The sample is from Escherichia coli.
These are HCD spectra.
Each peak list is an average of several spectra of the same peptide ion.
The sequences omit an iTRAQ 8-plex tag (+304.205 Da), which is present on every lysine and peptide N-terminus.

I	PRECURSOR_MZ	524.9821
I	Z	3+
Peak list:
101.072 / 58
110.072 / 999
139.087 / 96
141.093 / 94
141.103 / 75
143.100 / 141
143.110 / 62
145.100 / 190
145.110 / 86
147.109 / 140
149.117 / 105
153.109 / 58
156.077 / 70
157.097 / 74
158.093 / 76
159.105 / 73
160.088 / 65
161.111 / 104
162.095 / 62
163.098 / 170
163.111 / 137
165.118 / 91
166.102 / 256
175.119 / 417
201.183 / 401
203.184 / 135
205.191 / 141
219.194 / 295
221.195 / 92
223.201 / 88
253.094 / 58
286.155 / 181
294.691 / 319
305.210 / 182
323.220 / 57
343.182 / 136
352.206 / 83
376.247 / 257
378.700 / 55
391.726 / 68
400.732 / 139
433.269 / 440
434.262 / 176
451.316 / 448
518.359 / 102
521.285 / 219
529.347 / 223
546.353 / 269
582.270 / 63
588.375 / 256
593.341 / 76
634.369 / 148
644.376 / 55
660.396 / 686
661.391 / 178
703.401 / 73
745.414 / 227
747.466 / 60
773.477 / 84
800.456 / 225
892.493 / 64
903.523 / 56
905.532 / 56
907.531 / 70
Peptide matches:
1. AGINIPDHK 0.99
PTMs: only the fixed ones
Theoretical neutral mass: 1571.9245 Da
Matched intensity: 46%
Taxon: Escherichia coli
Order not fixed by the main ion series: none
Fragment annotation: 110.072 imm H | 253.094 int DH | 294.691 y_2++ | 305.210 cleaved tag | 352.206 y_3++ | 376.247 b_1+ | 391.726 y_4-H2O++ | 400.732 y_4++ | 433.269 b_2+ | 451.316 y_1+ | 518.359 a_3+ | 546.353 b_3+ | 588.375 y_2+ | 660.396 b_4+ | 661.391 b_4+ isotope | 703.401 y_3+ | 773.477 b_5+ | 800.456 y_4+